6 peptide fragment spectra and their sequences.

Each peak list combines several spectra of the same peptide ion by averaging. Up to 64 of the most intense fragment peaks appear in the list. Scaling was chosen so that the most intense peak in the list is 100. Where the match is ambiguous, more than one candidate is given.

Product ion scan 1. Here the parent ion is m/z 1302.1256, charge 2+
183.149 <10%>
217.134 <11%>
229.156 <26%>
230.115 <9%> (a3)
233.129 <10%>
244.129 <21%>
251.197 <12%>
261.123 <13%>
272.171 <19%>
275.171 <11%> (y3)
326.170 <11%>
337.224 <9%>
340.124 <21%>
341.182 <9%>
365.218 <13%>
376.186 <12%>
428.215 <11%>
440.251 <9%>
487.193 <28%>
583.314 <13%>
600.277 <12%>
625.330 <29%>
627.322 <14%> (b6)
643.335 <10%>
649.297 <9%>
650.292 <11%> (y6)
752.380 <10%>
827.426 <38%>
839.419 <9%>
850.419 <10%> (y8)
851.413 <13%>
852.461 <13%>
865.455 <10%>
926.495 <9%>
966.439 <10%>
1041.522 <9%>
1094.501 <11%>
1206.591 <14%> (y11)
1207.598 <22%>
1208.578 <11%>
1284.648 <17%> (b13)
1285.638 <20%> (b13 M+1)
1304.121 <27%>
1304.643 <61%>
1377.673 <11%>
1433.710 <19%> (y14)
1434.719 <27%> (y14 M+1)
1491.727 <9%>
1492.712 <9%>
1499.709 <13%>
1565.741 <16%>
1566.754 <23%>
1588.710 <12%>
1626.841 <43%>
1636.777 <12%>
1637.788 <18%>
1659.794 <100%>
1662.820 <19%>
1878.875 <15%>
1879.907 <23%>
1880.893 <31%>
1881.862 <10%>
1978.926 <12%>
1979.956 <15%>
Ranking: {"AEGQQLVNQAMGGILQDSIN(+0.98)EMGAK": 0.90}

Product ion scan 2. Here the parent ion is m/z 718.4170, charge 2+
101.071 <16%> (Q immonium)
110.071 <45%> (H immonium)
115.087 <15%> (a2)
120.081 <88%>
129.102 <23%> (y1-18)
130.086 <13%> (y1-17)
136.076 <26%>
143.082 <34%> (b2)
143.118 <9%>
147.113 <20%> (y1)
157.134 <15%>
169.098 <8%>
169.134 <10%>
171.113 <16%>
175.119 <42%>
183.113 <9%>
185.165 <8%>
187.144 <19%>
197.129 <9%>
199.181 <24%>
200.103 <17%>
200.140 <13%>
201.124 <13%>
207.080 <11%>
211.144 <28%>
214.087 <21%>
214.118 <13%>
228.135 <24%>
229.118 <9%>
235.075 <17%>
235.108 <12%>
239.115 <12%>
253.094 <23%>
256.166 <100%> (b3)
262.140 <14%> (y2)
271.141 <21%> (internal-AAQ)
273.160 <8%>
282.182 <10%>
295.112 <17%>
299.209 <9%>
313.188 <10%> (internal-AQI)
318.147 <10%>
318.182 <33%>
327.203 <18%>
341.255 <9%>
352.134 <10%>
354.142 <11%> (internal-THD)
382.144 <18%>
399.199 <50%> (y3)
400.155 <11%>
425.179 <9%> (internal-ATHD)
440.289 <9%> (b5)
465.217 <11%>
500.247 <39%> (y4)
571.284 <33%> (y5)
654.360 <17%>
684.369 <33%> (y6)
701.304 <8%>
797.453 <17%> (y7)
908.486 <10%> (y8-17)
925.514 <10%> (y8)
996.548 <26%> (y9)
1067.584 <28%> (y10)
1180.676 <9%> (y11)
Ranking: {"AALLAAQILATHDK": 0.99}

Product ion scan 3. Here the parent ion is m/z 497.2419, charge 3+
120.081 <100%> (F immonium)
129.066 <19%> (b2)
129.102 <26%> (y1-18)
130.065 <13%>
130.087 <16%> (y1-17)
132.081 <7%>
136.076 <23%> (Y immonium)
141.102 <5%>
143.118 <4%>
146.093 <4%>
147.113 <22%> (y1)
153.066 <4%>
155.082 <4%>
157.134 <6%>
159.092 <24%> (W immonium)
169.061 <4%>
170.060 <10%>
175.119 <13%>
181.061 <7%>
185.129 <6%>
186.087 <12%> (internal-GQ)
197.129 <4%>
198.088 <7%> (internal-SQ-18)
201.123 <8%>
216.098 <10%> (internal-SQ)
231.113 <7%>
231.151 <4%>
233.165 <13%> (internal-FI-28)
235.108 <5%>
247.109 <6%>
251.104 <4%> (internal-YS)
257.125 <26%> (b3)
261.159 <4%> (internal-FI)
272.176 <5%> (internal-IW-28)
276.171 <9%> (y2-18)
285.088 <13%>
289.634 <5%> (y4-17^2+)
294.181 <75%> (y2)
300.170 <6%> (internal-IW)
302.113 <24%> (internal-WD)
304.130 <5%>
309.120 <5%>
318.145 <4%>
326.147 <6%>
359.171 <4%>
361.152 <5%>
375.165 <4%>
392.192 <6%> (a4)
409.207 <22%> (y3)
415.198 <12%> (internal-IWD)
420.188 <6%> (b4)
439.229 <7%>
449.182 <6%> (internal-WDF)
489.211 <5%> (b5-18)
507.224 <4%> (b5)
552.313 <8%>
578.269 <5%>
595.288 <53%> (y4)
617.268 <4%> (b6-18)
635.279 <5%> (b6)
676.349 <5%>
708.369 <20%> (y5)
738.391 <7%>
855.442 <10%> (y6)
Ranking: {"AGQYSQFIWDFK": 0.99}

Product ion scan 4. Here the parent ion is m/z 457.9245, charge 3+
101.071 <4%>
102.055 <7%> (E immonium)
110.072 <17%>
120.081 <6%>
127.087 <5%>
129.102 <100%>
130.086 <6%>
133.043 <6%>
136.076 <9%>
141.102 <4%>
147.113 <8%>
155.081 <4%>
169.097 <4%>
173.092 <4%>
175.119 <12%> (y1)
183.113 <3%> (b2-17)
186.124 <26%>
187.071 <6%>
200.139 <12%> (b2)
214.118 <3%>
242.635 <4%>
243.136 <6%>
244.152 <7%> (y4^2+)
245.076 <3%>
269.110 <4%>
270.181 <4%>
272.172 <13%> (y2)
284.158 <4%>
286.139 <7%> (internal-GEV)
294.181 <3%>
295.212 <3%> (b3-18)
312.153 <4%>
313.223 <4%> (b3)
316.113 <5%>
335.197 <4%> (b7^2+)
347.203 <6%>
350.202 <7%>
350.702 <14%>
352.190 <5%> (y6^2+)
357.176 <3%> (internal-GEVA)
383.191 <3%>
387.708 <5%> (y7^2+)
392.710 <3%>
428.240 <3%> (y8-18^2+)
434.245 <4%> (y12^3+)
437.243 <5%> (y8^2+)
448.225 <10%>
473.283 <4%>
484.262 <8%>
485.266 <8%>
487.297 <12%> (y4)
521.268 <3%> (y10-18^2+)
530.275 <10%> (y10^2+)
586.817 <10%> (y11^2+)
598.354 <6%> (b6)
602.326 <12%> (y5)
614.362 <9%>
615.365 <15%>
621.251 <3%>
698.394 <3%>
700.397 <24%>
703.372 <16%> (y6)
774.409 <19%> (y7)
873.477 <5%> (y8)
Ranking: {"AKLGEVATDSKPR": 0.99}

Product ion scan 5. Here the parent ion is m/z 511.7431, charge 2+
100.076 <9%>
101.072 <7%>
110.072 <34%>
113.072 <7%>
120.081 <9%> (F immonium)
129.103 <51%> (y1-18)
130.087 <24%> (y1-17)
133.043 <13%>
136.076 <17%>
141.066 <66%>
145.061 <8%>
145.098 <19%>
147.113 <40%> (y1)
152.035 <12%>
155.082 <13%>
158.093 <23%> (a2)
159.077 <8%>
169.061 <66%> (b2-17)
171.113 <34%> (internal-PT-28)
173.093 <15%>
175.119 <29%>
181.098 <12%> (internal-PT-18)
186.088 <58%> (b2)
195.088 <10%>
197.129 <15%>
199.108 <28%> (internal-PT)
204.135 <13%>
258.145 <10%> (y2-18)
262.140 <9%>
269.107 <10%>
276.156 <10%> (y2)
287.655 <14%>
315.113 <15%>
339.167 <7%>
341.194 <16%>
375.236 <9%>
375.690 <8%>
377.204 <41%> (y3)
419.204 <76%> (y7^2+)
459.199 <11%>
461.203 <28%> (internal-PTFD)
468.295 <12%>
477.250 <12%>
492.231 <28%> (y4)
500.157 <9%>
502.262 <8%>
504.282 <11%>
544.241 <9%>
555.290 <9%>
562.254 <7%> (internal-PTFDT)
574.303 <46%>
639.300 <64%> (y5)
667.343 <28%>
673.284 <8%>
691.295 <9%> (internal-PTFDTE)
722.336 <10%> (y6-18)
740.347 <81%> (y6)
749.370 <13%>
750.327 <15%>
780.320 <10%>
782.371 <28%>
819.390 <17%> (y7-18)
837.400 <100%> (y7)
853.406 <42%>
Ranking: {"ANPTFDTEK": 0.99}

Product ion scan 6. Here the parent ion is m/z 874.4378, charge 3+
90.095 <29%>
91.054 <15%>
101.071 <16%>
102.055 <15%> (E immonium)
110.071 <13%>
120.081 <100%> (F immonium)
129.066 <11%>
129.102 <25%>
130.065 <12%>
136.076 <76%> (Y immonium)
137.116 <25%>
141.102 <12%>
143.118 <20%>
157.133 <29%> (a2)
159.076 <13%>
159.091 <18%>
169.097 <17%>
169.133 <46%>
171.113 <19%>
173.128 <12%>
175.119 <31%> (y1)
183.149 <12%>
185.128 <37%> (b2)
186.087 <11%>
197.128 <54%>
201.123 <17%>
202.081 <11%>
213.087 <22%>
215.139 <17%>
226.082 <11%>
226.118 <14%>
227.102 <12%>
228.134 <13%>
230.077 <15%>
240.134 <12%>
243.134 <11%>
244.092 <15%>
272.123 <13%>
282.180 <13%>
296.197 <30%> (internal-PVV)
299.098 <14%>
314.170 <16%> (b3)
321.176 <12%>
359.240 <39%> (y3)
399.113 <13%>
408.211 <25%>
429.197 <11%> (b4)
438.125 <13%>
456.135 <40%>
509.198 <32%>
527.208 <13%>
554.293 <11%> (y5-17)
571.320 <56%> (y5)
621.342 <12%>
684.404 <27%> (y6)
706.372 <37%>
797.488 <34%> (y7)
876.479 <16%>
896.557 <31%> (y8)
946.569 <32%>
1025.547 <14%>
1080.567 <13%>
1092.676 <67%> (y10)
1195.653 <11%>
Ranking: {"ALEDMGFYC(+57.02)VDN(+0.98)LPVVLLPDLAR": 0.90}

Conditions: Sample source (organism): Escherichia coli. Precursor fragmentation: HCD.